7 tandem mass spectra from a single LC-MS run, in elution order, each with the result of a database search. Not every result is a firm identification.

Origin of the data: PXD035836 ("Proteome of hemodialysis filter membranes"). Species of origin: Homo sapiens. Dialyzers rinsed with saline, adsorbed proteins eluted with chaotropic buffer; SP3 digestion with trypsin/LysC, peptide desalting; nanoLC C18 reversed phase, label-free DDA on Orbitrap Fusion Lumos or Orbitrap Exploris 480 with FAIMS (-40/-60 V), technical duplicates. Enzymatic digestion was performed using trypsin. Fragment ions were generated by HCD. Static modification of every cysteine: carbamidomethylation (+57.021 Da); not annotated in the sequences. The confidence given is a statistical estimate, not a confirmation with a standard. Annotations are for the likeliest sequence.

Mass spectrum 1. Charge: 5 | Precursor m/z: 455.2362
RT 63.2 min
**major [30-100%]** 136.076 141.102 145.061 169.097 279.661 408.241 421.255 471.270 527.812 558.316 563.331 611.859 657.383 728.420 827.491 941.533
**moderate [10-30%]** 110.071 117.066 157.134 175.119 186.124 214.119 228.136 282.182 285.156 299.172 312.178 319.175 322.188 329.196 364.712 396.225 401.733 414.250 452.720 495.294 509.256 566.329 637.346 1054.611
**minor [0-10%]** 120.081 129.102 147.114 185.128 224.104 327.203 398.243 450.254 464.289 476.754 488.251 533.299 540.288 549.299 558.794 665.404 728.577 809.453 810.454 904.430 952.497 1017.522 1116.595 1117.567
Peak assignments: -
Leading candidate: unassigned
Neutral mass: 2271.145 Da

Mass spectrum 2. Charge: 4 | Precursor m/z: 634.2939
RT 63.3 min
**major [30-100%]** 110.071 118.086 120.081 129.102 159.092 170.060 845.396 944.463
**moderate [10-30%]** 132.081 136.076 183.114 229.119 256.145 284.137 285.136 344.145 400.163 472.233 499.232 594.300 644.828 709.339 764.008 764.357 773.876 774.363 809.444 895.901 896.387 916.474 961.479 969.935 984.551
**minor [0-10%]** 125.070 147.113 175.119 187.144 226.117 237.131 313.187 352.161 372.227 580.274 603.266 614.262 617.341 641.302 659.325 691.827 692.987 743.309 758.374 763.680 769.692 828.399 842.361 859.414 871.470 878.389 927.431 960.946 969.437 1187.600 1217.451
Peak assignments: 118.086 y1, 859.414 y7, 472.233 b3, 845.396 b6, 944.463 b7, 1187.600 b9, 594.300 b9 2+, 644.828 b10 2+, 709.339 b11 2+, 773.876 b12 2+, 895.901 b14 2+, 969.437 b15 2+, 763.680 b18 3+, 229.119 y2-NH3, 344.145 y3-NH3, 580.274 y5-NH3, 842.361 y7-NH3, 927.431 b7-NH3, 916.474 a7, 285.136 int(FH), 352.161 int(HVD), 400.163 int(DFH), 499.232 int(DFHV), 110.071 immonium H, 120.081 immonium F, 159.092 immonium W, 969.935 b15 2+ isotope
Leading candidate: WERPFEVKDTEEEDFHVDQV
Confidence: 0.99
Lower-ranked matches: none found
Backbone bonds with an ion: 12 of 19
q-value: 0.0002
Neutral mass: 2533.146 Da

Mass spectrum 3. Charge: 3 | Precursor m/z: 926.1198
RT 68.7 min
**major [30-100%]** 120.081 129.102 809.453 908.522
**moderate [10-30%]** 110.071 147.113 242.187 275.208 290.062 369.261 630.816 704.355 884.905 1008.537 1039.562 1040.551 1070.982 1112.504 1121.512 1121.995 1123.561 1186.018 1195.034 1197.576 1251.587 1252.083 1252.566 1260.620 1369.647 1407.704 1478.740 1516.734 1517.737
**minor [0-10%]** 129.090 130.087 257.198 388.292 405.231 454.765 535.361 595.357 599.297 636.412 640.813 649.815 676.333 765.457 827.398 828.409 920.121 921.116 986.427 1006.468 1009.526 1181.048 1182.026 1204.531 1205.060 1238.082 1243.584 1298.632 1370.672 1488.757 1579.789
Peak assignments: 147.113 y1, 275.208 y2, 388.292 y3, 535.361 y4, 636.412 y5, 765.457 y6, 1008.537 y8, 1123.561 y9, 1260.620 y10, 630.816 y10 2+, 1407.704 y11, 704.355 y11 2+, 1478.740 y12, 369.261 b3, 595.357 b5, 809.453 b7, 405.231 b7 2+, 908.522 b8, 454.765 b8 2+, 1298.632 b11, 649.815 b11 2+, 1369.647 b12, 1516.734 b13, 827.398 b14 2+, 884.905 b15 2+, 1006.468 b17 2+, 1070.982 b18 2+, 1121.512 b19 2+, 1195.034 b20 2+, 1251.587 b21 2+, 129.102 y1-H2O, 130.087 y1-NH3, 257.198 y2-H2O, 1243.584 y10-NH3, 1197.576 b10-H2O, 599.297 b10-H2O 2+, 640.813 b11-H2O 2+, 676.333 b12-H2O 2+, 1112.504 b19-H2O 2+, 1186.018 b20-H2O 2+, 920.121 precursor-H2O 3+, 242.187 int(LK), 110.071 immonium H, 120.081 immonium F, 1252.083 b21 2+ isotope, 1517.737 b13 isotope
Leading candidate: LVRPEVDVM[+15.9949]CT[-18.0106]AFHDNEETFLKK
Confidence: 0.90
Lower-ranked matches: none found
Backbone bonds with an ion: 15 of 22
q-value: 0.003
Neutral mass: 2775.338 Da

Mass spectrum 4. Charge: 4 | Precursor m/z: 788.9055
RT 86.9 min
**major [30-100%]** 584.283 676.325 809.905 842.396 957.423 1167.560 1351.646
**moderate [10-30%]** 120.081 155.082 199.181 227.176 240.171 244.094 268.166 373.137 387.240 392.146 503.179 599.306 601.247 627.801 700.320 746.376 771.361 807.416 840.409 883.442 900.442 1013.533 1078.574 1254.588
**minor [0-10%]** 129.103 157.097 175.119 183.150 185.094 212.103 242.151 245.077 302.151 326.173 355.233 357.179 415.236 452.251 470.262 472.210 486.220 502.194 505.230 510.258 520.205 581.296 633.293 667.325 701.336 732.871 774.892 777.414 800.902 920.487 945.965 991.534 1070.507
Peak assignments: -
Leading candidate: no reliable match
Neutral mass: 3151.593 Da

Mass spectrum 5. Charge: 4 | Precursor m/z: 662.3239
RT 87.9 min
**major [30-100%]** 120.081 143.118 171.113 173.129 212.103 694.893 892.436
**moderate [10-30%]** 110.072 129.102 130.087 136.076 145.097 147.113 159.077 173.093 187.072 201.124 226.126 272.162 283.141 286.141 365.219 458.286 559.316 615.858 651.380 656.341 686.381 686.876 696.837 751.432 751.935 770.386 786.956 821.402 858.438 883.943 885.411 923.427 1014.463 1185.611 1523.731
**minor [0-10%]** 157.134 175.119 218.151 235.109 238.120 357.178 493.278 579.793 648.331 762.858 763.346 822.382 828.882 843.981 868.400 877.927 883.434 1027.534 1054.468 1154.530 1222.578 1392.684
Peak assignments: 147.113 y1, 218.151 y2, 365.219 y3, 493.278 y4, 656.341 y5, 770.386 y6, 885.411 y7, 1014.463 y8, 173.093 b2, 579.793 b11 2+, 129.102 y1-H2O, 130.087 y1-NH3, 201.124 y2-NH3, 283.141 b3-H2O, 145.097 a2, 120.081 immonium F, 136.076 immonium Y
Leading candidate: TAQGTSELRVDLVDFEDNYQFAK
Confidence: 0.90
Lower-ranked matches: none found
Backbone bonds with an ion: 10 of 22
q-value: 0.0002
Neutral mass: 2645.266 Da

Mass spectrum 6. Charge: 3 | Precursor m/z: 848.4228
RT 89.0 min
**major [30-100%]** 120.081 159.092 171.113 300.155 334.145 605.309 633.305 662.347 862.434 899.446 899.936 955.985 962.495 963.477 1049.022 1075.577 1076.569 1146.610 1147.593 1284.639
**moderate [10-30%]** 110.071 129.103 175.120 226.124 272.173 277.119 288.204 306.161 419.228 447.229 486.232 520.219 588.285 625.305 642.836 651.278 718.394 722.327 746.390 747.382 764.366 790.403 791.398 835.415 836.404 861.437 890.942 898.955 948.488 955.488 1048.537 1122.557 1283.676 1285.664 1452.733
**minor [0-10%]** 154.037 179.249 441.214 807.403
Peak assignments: 175.120 y1, 288.204 y2, 662.347 y6, 791.398 y7, 862.434 y8, 963.477 y9, 1076.569 y10, 1147.593 y11, 1284.639 y12, 642.836 y12 2+, 899.446 y17 2+, 955.985 y18 2+, 1049.022 y19 2+, 1122.557 y20 2+, 171.113 b2, 300.155 b3, 447.229 b4, 633.305 b5, 746.390 b6, 747.382 y14-H2O 2+, 890.942 y17-NH3 2+, 419.228 a4, 605.309 a5, 718.394 a6, 277.119 int(EF), 520.219 int(GEFW), 110.071 immonium H, 120.081 immonium F, 159.092 immonium W
Leading candidate: LGEFWLGNDNIHALTAQ[+0.9840]GTSELR
Confidence: 0.45
Lower-ranked matches: LGEFWLGN[+0.9840]DNIHALTAQGTSELR (0.25); LGEFWLGNDN[+0.9840]IHALTAQGTSELR (0.25)
Neutral mass: 2542.247 Da

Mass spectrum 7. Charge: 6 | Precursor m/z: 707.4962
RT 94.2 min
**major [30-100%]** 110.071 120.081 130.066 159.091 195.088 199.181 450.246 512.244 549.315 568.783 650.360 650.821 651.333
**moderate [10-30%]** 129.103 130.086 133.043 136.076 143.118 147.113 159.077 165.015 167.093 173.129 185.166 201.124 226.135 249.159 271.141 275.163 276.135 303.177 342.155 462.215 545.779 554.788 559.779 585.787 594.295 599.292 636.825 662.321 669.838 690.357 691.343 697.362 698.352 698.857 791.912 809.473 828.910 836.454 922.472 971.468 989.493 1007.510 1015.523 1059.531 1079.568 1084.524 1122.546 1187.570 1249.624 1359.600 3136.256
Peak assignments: 303.177 y2, 450.246 y3, 549.315 y4, 275.163 y4 2+, 650.360 y5, 836.454 y6, 1007.510 y9, 1122.546 y10, 195.088 b2, 342.155 b3, 599.292 b6, 512.244 b9 2+, 568.783 b10 2+, 989.493 y9-H2O, 559.779 b10-H2O 2+, 167.093 a2, 173.129 int(LS-CO), 201.124 int(LS), 276.135 int(FQ), 110.071 immonium H, 120.081 immonium F, 133.043 immonium C(cam), 136.076 immonium Y, 159.091 immonium W
Leading candidate: GHFLSGWHTIYLP[+15.9949]DCRPLTVLCDM[+15.9949]DTDGGGWTVFQR
Confidence: 0.15
Lower-ranked matches: GHFLSGWHTIYLPDCRP[+15.9949]LTVLCDM[+15.9949]DTDGGGWTVFQR (0.15); other (0.70)
Neutral mass: 4238.934 Da